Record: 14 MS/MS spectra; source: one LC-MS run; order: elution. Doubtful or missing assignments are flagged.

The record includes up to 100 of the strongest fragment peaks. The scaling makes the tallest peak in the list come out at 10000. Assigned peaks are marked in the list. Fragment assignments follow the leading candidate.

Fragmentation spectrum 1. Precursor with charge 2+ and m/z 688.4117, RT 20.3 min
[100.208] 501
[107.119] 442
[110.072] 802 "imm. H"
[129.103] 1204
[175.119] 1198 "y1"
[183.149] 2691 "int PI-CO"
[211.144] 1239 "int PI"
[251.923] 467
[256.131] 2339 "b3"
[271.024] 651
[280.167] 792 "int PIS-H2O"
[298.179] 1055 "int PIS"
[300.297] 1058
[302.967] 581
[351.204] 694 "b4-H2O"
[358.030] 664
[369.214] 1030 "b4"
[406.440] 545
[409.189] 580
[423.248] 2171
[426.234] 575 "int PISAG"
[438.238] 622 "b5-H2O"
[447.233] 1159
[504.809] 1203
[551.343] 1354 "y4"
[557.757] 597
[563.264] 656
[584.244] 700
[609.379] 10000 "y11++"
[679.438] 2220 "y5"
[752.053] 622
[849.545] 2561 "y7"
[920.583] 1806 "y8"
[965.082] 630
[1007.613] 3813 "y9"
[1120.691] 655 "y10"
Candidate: SAPISAGIKK(me)PHR, very low or SAPISAGIKKPHR(me), very low

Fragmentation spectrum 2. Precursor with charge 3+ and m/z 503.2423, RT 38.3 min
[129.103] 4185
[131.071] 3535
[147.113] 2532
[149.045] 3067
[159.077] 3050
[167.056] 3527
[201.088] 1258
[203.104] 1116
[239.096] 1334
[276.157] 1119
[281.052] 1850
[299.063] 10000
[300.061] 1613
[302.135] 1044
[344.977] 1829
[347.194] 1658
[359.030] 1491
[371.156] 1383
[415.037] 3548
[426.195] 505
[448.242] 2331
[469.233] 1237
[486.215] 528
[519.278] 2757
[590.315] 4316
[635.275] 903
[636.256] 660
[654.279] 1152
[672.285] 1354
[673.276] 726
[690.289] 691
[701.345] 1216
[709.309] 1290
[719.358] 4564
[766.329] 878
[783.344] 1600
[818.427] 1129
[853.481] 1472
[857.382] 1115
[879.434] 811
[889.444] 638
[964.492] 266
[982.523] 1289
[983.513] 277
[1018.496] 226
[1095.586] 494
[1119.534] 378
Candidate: no peptide assigned

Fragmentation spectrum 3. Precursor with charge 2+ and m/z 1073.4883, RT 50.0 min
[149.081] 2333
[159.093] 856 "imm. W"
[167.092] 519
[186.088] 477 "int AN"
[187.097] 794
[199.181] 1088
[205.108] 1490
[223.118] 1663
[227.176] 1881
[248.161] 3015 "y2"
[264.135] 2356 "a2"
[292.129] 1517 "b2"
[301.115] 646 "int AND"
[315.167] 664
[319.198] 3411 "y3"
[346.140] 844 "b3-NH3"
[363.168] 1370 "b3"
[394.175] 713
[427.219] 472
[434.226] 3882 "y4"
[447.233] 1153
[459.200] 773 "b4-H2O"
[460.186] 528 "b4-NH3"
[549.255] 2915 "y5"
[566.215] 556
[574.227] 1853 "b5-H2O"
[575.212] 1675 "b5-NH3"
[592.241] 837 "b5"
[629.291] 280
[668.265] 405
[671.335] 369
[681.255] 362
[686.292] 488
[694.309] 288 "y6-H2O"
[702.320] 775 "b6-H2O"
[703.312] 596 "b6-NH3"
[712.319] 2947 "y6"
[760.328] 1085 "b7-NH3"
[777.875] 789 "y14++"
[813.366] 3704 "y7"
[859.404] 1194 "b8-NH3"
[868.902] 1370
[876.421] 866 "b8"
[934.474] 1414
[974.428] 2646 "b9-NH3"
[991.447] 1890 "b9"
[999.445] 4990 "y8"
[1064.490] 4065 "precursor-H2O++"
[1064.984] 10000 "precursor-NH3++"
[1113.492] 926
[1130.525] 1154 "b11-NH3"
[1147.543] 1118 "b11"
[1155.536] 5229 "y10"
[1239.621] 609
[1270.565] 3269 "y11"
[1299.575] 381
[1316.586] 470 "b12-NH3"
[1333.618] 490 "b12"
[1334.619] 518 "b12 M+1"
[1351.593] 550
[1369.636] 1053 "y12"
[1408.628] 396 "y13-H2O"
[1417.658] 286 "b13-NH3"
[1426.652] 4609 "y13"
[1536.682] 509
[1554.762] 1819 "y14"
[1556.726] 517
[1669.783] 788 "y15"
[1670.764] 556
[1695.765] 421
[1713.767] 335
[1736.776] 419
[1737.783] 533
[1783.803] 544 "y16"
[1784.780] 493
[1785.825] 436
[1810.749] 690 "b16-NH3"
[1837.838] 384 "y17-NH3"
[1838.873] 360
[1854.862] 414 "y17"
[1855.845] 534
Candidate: QYANDKGVDGVWTYDDATK, medium

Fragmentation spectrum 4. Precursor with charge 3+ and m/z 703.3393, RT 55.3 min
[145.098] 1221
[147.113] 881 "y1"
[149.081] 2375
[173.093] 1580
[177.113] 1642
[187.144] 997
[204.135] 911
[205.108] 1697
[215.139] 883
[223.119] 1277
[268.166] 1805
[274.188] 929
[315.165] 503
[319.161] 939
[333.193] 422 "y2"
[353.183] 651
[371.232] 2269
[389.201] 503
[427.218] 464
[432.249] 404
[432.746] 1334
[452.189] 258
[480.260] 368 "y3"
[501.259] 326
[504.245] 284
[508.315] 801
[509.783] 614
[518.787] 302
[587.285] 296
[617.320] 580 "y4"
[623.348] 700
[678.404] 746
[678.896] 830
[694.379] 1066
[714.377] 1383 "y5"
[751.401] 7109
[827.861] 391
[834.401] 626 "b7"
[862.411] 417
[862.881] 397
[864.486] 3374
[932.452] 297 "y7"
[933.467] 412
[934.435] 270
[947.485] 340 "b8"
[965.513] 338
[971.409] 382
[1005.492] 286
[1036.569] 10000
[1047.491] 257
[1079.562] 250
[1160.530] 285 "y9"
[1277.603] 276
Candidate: FSNEKDLLNNAM(ox)PHFWK as its M+1 isotope, fairly high
Calculated mass: 2105.9993 Da
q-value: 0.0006
From protein: Elongation factor 1-gamma, putative (PF3D7_1338300, A0A5K1K967)
Taxon: Plasmodium falciparum

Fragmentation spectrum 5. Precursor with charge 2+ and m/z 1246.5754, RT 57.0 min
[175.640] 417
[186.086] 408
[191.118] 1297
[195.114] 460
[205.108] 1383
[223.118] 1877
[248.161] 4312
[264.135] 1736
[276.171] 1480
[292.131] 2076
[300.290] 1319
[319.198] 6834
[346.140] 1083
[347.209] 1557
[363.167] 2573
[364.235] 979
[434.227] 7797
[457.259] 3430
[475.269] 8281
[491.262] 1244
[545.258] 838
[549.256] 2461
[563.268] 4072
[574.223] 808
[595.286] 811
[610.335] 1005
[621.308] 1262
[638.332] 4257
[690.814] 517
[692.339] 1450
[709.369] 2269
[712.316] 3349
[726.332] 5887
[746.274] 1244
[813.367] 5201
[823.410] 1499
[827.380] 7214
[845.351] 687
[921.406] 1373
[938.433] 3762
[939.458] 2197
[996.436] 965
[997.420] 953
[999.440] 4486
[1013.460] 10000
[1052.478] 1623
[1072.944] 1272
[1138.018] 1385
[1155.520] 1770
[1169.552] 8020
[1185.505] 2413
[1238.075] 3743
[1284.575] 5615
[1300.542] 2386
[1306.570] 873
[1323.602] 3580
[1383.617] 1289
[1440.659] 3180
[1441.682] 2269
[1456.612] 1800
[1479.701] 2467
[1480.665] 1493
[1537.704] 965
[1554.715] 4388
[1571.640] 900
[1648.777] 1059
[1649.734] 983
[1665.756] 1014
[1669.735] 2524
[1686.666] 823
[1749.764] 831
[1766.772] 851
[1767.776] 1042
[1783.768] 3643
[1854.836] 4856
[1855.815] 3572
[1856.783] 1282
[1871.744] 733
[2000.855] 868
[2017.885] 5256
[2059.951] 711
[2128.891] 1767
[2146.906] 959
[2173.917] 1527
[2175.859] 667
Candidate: no peptide assigned

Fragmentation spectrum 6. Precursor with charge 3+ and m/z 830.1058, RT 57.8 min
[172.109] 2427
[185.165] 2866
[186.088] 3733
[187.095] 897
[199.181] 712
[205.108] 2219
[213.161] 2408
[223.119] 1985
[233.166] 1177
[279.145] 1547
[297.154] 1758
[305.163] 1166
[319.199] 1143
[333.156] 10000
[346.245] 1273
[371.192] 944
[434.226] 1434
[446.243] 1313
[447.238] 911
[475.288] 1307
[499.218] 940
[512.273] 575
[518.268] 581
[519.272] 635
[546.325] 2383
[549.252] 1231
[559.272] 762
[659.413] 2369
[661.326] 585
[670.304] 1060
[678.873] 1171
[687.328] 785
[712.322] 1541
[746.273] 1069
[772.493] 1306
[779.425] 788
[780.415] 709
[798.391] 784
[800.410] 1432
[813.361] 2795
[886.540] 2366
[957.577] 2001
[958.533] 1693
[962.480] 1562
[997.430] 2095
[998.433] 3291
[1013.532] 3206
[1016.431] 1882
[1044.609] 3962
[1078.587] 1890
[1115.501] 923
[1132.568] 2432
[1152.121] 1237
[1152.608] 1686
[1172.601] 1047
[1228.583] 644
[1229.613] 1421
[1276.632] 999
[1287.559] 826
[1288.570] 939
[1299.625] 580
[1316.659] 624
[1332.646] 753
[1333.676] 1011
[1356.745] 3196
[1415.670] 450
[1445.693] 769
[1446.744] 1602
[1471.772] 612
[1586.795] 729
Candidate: no peptide assigned

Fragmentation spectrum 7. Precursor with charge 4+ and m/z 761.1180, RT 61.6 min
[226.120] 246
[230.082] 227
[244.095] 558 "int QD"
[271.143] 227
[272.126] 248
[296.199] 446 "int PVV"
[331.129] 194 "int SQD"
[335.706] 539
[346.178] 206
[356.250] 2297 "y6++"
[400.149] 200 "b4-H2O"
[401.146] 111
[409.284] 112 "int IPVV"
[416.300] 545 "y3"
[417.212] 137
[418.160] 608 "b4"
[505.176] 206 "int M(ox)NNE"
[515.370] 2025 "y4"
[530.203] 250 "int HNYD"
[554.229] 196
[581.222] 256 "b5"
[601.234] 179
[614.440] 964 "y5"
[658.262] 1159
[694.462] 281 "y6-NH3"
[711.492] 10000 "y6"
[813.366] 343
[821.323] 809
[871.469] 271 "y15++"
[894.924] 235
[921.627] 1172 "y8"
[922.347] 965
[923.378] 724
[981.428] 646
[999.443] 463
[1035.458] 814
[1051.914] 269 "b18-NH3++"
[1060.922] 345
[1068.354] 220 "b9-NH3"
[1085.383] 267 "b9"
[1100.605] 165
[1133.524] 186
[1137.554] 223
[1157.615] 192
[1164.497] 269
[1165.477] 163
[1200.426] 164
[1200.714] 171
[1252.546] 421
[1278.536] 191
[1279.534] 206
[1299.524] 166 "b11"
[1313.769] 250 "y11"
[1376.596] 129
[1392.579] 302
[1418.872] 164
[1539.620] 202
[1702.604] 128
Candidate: SSQDYM(ox)NNELTYGAHNYDPIPVVLKR as its M+1 isotope, fairly high
Calculated mass: 3039.4396 Da
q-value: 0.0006
From protein: Ornithine aminotransferase (OAT, Q6LFH8)
Taxon: Plasmodium falciparum

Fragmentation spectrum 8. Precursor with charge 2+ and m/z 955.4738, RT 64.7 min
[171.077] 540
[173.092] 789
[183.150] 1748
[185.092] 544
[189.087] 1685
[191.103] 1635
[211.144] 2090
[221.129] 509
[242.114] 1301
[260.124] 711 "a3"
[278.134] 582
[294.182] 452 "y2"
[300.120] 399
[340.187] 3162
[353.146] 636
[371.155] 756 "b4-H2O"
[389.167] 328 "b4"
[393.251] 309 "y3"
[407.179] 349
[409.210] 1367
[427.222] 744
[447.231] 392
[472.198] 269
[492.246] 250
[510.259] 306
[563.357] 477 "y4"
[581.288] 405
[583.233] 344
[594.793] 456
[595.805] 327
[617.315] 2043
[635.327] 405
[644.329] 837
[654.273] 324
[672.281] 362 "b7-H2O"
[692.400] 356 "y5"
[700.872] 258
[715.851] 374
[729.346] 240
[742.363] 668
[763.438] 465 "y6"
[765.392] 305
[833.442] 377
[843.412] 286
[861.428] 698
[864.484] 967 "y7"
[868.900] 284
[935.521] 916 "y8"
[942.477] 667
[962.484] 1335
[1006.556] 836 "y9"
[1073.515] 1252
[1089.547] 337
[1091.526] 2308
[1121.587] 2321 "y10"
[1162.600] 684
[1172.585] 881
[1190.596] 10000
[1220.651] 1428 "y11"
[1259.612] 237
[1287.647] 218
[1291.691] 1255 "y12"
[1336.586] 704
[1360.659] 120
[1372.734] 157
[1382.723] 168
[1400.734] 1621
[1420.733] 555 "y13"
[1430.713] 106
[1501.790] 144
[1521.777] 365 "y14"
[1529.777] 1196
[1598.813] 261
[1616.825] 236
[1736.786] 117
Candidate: GETTTEAVDAATAEK(ac)VFK, fairly high
Calculated mass: 1908.9317 Da
Mass error: +0.7 ppm
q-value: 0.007
From protein: Immunoglobulin G-binding protein G (spg, P06654)
Taxon: Streptococcus sp.

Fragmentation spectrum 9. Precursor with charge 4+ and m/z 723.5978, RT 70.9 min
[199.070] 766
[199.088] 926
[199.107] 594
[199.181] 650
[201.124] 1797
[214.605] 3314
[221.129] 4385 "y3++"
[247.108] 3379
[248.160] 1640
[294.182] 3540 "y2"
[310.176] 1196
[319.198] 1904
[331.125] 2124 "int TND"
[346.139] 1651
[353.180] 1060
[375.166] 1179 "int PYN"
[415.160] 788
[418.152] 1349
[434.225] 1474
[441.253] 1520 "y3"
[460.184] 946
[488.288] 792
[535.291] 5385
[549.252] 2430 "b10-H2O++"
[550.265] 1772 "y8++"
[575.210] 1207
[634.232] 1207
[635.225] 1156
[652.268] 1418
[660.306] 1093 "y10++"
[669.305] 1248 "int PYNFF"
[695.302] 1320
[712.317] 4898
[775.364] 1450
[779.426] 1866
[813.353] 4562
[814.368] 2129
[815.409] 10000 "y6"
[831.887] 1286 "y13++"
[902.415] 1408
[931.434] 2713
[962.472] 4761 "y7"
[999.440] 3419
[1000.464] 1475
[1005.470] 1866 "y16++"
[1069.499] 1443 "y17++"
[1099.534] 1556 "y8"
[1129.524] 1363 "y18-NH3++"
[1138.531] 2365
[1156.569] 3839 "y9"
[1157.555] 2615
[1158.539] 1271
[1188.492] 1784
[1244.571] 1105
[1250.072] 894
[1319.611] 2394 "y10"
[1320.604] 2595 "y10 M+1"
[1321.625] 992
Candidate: VSTNDVHQSFINTQYGHFPYNFFK as its M+1 isotope, fairly high
Calculated mass: 2889.3511 Da
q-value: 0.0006
From protein: RNA-binding protein, putative (PF3D7_1360900.1, C0H5J5)
Taxon: Plasmodium falciparum

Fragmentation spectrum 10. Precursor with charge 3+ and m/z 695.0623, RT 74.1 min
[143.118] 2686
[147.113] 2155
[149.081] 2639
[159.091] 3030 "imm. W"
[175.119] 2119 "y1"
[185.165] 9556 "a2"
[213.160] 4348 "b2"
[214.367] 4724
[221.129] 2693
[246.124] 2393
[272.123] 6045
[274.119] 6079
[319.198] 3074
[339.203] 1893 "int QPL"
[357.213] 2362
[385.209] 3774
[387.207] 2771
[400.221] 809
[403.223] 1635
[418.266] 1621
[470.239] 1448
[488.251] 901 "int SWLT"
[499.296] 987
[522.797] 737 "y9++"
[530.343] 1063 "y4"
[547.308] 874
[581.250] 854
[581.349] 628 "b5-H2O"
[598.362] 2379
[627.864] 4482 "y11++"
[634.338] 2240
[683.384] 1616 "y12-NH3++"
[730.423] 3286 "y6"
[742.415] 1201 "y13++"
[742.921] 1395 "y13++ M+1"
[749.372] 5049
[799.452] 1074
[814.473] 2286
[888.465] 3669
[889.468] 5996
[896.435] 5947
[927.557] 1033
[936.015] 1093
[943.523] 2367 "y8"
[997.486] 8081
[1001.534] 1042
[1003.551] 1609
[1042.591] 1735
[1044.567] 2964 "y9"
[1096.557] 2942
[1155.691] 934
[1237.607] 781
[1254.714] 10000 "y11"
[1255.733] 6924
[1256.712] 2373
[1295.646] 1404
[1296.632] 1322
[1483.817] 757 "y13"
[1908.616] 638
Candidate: LVSWLTQPLTNVAEINKR as its M+1 isotope, fairly high
Calculated mass: 2081.1633 Da
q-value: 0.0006
From protein: DNA mismatch repair protein MSH2, putative (PF3D7_1427500, Q8ILI9)
Taxon: Plasmodium falciparum

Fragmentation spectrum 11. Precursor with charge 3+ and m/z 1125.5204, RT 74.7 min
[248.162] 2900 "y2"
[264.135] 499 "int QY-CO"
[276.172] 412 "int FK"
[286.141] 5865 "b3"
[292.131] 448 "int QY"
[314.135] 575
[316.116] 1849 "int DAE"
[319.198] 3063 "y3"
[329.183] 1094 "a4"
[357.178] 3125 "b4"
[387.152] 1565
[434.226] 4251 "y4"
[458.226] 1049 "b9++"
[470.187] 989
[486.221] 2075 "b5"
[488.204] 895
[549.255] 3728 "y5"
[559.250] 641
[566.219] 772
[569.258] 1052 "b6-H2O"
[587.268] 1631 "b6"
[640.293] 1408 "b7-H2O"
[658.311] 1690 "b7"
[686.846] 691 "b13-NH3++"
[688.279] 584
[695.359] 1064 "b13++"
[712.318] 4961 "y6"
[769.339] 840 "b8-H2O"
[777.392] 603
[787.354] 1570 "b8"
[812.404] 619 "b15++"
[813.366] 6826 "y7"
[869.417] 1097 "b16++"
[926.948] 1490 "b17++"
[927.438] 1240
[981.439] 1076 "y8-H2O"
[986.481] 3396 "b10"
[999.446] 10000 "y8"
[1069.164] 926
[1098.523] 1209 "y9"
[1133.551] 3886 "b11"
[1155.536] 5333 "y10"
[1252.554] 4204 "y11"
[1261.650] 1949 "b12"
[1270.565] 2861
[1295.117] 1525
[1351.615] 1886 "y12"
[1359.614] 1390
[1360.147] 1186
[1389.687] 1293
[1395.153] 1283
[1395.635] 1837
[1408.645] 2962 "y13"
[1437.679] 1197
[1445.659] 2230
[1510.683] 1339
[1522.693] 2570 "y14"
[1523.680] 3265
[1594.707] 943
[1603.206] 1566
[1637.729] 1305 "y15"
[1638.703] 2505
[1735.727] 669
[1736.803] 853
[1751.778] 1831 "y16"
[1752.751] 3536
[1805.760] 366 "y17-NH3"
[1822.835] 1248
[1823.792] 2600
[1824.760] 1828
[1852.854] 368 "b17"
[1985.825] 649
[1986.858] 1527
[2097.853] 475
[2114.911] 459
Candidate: AVDAETAEKAFKQYANDNGVD(-h2o)GVWTYDDATK, fairly high
Calculated mass: 3373.5375 Da
Mass error: +0.6 ppm
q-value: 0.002
From protein: Immunoglobulin G-binding protein G (spg, P06654)
Taxon: Streptococcus sp.

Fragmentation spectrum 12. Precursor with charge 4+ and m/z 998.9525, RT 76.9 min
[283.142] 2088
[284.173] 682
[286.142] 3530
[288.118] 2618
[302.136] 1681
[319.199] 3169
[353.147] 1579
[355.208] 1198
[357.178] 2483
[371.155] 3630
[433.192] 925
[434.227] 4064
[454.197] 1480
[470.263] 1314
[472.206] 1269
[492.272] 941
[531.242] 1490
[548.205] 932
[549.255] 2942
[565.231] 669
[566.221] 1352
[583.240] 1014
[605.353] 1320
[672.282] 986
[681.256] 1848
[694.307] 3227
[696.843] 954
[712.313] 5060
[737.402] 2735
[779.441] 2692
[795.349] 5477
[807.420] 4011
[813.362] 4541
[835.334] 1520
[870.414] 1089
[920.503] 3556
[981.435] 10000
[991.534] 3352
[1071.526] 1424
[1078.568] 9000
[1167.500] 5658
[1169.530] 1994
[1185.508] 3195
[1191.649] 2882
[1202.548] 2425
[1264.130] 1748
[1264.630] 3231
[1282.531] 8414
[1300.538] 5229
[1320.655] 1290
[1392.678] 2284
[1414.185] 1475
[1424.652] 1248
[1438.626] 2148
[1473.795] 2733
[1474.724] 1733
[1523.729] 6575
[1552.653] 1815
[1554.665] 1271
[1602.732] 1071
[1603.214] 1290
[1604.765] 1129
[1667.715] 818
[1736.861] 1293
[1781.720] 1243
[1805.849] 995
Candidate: unassigned

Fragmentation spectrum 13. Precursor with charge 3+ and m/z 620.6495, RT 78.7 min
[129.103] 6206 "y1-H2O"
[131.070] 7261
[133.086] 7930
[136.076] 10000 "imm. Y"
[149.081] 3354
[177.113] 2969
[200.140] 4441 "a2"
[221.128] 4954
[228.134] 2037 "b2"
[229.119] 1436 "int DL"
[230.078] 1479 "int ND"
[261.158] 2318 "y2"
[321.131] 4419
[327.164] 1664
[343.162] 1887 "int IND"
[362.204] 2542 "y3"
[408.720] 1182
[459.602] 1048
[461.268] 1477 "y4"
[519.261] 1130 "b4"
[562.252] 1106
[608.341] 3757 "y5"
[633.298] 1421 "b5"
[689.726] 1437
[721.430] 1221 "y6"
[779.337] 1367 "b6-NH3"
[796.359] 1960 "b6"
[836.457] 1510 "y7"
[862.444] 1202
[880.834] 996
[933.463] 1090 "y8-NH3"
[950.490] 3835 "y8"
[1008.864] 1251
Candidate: NIQYNYINDLFVTNK as its M+1 isotope, high
Calculated mass: 1857.9261 Da
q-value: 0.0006
From protein: Uncharacterized protein (PF3D7_1459400, Q8IKN7)
Taxon: Plasmodium falciparum

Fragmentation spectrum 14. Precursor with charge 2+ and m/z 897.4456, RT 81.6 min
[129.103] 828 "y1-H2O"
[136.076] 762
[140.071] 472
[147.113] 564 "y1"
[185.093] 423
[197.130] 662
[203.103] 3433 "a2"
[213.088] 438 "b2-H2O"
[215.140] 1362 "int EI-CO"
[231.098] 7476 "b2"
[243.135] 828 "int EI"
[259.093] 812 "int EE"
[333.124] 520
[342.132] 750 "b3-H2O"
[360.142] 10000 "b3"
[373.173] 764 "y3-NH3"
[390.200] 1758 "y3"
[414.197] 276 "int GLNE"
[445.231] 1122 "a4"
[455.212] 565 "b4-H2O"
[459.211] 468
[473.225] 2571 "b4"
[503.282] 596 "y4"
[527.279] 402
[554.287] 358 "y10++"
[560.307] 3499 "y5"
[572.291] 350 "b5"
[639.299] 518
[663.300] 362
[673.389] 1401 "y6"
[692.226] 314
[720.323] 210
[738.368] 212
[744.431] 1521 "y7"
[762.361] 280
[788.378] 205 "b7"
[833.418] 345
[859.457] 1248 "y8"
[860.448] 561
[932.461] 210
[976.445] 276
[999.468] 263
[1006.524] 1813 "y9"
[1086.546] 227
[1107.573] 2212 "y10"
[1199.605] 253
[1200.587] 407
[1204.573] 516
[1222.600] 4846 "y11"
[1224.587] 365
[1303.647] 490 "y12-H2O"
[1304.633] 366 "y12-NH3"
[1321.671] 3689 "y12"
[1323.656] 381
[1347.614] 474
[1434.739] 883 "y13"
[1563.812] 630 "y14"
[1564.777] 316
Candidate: TEEIVDTFDALGLNEK, high
Calculated mass: 1792.8731 Da
Mass error: +2.0 ppm
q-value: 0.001
From protein: RNA helicase (PF3D7_1468700, Q8IKF0)
Taxon: Plasmodium falciparum
Cleavage: one end was not made by the enzyme

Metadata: Species of origin: Plasmodium falciparum 3D7. The study identifies proteins associated with var virulence gene regulatory elements in Plasmodium falciparum by targeting a tagged, catalytically inactive Cas9 to var promoters or introns, cross-linking, and immunoprecipitating chromatin for label-free proteomics. A non-targeted dCas9 strain served as background control, with replicate immunoprecipitations per strain. The sample: strain: 3D7. Digestion enzyme: trypsin. MS/MS on Q Exactive HF-X, fragmentation by HCD.